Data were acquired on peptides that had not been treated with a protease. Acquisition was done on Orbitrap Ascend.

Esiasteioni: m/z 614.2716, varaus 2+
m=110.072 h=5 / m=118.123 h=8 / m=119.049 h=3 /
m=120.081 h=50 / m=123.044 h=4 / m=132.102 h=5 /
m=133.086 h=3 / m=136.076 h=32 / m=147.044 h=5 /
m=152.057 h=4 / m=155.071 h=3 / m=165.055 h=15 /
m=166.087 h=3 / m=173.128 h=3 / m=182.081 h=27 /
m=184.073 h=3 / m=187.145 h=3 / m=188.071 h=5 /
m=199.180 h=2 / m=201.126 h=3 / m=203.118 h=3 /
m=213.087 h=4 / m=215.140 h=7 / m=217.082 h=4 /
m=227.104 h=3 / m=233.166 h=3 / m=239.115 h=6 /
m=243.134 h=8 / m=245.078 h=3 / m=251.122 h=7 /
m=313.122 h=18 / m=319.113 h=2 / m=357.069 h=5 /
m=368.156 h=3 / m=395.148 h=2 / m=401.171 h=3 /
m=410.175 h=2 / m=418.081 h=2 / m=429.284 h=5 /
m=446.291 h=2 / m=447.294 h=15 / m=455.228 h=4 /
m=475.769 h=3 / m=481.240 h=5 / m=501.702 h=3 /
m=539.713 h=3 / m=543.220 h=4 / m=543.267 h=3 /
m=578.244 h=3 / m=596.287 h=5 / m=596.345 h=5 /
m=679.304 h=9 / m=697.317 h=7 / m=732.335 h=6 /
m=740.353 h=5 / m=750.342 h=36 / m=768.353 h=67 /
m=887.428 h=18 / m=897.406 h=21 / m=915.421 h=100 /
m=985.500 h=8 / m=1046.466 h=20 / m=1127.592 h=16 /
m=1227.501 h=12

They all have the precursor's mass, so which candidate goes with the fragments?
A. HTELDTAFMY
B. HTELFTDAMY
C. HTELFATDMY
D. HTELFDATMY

The answer is HTELDTAFMY, option A. Matched ions (b and y): 9 for A, 7 for B, 7 for C and 7 for D.

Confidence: confident, 99%
Marked peaks: H immonium 110.07, F immonium 120.08, Y immonium 136.08, y1 182.08, EL-CO internal 215.14, DT internal 217.08, b2 239.12, EL internal 243.13, y2 313.12, b3 368.16, b4 481.24, b6-H2O 679.30, b6 697.32, a7 740.35, b7-H2O 750.34, b7 768.35, a8 887.43, b8-H2O 897.41, b8 915.42, b9 1046.47